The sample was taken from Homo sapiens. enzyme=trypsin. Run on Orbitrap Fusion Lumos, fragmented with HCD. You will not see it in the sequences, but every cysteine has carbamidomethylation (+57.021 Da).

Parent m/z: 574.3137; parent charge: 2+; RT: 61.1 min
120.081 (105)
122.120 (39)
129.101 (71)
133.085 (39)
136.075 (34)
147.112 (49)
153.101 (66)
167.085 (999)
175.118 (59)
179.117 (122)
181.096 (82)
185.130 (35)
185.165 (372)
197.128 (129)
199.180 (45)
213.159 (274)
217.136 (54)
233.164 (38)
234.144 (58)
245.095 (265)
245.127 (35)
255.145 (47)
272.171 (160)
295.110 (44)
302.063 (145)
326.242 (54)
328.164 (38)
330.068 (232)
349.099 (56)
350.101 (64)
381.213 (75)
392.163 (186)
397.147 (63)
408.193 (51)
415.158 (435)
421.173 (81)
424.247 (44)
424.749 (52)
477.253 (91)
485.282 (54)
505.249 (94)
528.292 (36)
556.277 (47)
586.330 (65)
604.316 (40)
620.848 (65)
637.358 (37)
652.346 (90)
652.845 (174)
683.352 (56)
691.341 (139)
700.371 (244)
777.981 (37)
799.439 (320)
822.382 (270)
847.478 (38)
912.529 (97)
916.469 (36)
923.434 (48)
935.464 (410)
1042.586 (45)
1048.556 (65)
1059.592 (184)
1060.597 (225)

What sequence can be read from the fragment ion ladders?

The precursor, m/z 574.3137 with charge state 2+, has neutral mass 1146.613 Da.

The y ladder begins at 19.018 (water plus a proton) and is read from the C-terminus:
y1 147.112: +128.094 = K
y2 234.144: +87.032 = S
y3 381.213: +147.069 = F
y5 691.341: +310.128 = a gap (could be F + Y, in either order)
y6 822.382: +131.041 = M
y7 935.464: +113.082 = L/I
y8 1048.556: +113.092 = L/I
Delta (MH+ - last y): 99.06 = V

b series (read from the N-terminus; start 1.007, a proton):
b2 213.159: +212.152 = a gap (could be L/I + V, in either order)
b3 326.242: +113.083 = L/I

Combined: VLLM[gap 310.128]FSK. These steps give only the mass of each gap. Read L as L or I.

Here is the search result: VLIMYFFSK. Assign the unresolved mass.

The gap of 310.128 is YF, calculated 310.132.
Total: 1146.615 Da calculated, 1146.613 Da from the precursor.

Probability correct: 99%
Fragment matches:
ion	m/z
y(1) +K	147.112
y(2) +S	234.144
y(3) +F	381.213
y(5) +YF	691.341
y(6) +M	822.382
y(7) +I	935.464
y(8) +L	1048.556
b(2) +VL	213.159
b(3) +I	326.242
y(1)-H2O	129.101
a(2)	185.165
IMY internal	408.193
Imm-F	120.081
Imm-Y	136.075